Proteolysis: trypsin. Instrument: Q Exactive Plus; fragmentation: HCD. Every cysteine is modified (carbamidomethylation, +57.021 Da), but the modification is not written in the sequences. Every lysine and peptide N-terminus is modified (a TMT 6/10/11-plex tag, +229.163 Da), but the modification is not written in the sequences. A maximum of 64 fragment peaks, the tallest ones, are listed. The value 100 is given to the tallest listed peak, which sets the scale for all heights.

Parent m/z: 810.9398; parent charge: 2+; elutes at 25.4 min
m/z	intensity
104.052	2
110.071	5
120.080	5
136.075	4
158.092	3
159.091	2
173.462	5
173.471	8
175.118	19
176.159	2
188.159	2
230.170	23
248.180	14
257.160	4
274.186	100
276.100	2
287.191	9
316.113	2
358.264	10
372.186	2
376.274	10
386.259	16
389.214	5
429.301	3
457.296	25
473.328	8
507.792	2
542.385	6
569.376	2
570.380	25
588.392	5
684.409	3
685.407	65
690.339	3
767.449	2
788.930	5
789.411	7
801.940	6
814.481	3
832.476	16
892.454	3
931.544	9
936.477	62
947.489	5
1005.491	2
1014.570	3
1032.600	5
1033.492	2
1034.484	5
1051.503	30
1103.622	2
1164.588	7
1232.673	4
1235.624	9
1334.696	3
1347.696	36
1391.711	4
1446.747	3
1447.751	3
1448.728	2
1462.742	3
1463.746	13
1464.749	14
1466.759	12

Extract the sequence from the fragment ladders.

The precursor at m/z 810.9398 with charge 2+ has a neutral mass of 1619.865 Da.

y series (read from the C-terminus; start 19.018, water plus a proton):
y1 175.118: +156.100 = R
y2 274.186: +99.068 = V
y3 389.214: +115.028 = D
y? 690.339: +301.125 = maybe D + W; order not shown
y? 789.411: +99.072 = V
y? 936.477: +147.066 = F
y? 1051.503: +115.026 = maybe D
y? 1164.588: +113.085 = L/I
y? 1235.624: +71.036 = A
y? 1334.696: +99.072 = V
MH+ exceeds the last y ion by 286.18, corresponding to G with the terminal +229.16

b ladder as read from the N-terminus, with a proton (1.007) as the base:
b1 287.191: +286.184 = G with the terminal +229.16
b2 386.259: +99.068 = V
b3 457.296: +71.037 = A
b4 570.380: +113.084 = L/I
b5 685.407: +115.027 = maybe D
b6 832.476: +147.069 = F
b7 931.544: +99.068 = V
b8 1032.600: +101.056 = T
b9 1103.622: +71.022 = A
b10 1232.673: +129.051 = E
b11 1347.696: +115.023 = D
Step from the final b ion to the whole peptide (MH+ - H2O): 255.17 = maybe R + V; order not shown

What the steps support is GVAL{115.027}FVTAEDVR; they leave the rest open. Each L may be isoleucine.

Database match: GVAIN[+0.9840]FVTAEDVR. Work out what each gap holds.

The gap of 115.027 is N[+0.9840], calculated 115.027.
Total: 1619.872 Da calculated, 1619.865 Da from the precursor.

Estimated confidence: 0.99
Fragment ions: 120.08 -> immonium F | 158.09 -> y1-17 | 175.12 -> y1 | 230.17 -> tag ion | 257.16 -> y2-17 | 274.19 -> y2 | 287.19 -> b1 | 316.11 -> internal-AED | 358.26 -> a2 | 372.19 -> y3-17 | 386.26 -> b2 | 389.21 -> y3 | 429.30 -> a3 | 457.30 -> b3 | 542.39 -> a4 | 570.38 -> b4 | 685.41 -> b5 | 690.34 -> y6 | 789.41 -> y7 | 801.94 -> parent-18(2+) | 832.48 -> b6 | 931.54 -> b7 | 936.48 -> y8 | 1032.60 -> b8 | 1033.49 -> y9-18 | 1034.48 -> y9-17 | 1051.50 -> y9 | 1103.62 -> b9 | 1164.59 -> y10 | 1232.67 -> b10 | 1235.62 -> y11 | 1334.70 -> y12 | 1347.70 -> b11